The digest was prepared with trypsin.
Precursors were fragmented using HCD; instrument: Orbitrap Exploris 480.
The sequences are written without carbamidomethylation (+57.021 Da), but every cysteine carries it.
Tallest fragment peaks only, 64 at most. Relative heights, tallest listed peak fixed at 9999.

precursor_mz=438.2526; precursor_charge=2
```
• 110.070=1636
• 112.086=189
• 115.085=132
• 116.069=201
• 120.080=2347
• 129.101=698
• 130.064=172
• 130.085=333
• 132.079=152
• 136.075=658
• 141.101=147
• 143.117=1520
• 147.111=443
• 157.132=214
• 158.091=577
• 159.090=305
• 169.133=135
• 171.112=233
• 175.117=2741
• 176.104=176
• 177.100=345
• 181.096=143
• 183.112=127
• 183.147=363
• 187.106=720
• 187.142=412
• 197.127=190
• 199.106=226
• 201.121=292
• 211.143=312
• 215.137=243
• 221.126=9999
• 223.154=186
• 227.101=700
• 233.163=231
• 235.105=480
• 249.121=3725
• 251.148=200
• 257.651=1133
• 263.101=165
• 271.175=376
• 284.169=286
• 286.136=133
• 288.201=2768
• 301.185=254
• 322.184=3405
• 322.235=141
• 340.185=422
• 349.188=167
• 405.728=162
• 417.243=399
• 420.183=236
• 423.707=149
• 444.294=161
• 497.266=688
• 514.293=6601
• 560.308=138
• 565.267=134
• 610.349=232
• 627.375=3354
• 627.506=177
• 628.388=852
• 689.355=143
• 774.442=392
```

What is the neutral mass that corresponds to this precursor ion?
Neutral mass = 2 × (m/z − 1.00728) = 874.491 Da.

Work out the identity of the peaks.
immonium R-NH3	112.086
immonium F	120.080
y(1)-NH3	158.091
y(1)	175.117
internal LP-CO	183.147
internal PE-CO	199.106
internal LP	211.143
a(2)	221.126
internal PE	227.101
b(2)	249.121
y(4) 2+	257.651
y(2)-NH3	271.175
y(2)	288.201
internal LPE	340.185
y(3)	417.243
y(4)-NH3	497.266
y(4)	514.293
y(5)-NH3	610.349
y(5)	627.375
y(6)	774.442

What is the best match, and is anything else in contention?
TFLPEIR [almost certain]

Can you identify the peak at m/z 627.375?
m/z 627.375 is labelled y(5), which refers to the last 5 residues (LPEIR), charge 1+.

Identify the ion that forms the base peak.
The peak at m/z 221.126 is the ion a(2), which here means the first 2 residues (TF), charge 1+, minus CO.

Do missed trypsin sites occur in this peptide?
No missed cleavages.